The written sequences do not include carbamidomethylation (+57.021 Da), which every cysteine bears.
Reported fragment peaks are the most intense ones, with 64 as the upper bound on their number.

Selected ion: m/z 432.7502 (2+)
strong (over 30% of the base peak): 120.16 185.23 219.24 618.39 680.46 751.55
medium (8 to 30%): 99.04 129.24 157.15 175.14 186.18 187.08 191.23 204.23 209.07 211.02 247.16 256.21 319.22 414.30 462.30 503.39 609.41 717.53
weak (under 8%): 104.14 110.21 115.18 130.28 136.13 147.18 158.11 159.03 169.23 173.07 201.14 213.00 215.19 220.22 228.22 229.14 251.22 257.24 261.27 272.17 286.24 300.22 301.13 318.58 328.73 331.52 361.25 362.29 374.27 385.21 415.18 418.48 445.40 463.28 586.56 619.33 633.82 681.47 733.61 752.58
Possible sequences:
  IAAFTSVR | 99%
Elemental formula: C39H65N11O11
Matched intensity: 46%
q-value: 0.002
Source protein: CTP synthase (pyrG, Q9RU23)
Organism: Deinococcus radiodurans
Peak identities: immonium F 120.16, y1-18 or a2 157.15, y1 175.14, b2 185.23, a3 228.22, b3 256.21, y3 361.25, b4-18 385.21, y4-17 445.40, y4 462.30, y4 iso1 463.28, y5 609.41, y6 680.46, y6 iso1 681.47, y7 751.55, y7 iso1 752.58

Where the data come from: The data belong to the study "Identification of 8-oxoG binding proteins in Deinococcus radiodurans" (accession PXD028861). Sampled organism(s): Deinococcus radiodurans R1 = ATCC 13939 = DSM 20539. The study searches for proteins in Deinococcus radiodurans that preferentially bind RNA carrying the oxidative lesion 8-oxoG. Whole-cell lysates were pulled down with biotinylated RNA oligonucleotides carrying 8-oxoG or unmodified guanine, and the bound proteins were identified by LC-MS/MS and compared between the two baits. Experimental condition: strain: R1 (ATCC 13939); material: whole-cell lysate; genotype: wild type; treatment: 8-oxoG-modified RNA bait; medium: TGY; time: harvested at OD600 0.8; extract: RNA affinity pull-down eluate. Protease for the digest: trypsin. Note that fragmentation was by HCD. The fragment scans are low resolution (about ±0.5 m/z).